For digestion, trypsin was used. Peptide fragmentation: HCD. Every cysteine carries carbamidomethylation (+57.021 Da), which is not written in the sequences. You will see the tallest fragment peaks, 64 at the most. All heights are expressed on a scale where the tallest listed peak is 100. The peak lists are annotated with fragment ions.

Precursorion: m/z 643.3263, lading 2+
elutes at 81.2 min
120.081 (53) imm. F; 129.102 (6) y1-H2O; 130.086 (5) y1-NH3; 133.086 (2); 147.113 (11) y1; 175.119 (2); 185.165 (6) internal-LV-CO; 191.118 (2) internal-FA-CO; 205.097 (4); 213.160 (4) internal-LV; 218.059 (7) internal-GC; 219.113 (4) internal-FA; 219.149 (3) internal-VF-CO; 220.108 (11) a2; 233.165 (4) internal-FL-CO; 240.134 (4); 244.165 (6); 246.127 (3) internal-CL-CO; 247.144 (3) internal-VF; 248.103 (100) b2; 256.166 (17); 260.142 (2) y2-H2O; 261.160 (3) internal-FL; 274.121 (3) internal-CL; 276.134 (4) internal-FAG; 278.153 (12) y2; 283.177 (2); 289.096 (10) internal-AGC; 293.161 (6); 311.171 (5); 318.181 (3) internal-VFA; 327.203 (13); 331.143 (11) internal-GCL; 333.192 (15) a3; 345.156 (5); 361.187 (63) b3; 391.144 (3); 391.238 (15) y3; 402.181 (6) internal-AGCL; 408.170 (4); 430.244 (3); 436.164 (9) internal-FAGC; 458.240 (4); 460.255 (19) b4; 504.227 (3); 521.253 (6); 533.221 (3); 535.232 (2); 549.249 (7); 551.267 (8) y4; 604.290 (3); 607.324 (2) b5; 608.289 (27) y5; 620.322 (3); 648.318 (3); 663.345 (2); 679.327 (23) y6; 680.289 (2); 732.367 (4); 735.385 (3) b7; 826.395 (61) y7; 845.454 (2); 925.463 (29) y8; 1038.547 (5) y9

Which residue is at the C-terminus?
Lysine, symbol K.

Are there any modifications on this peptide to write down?
Modified: yes (carbamylation on the N-terminus).

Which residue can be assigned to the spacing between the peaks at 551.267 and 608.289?
The gap equals 57.022 and corresponds to glycine (G), which has a residue mass of 57.021.

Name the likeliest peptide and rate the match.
{"(carb)-GFLVFAGCLMK": "near certain"}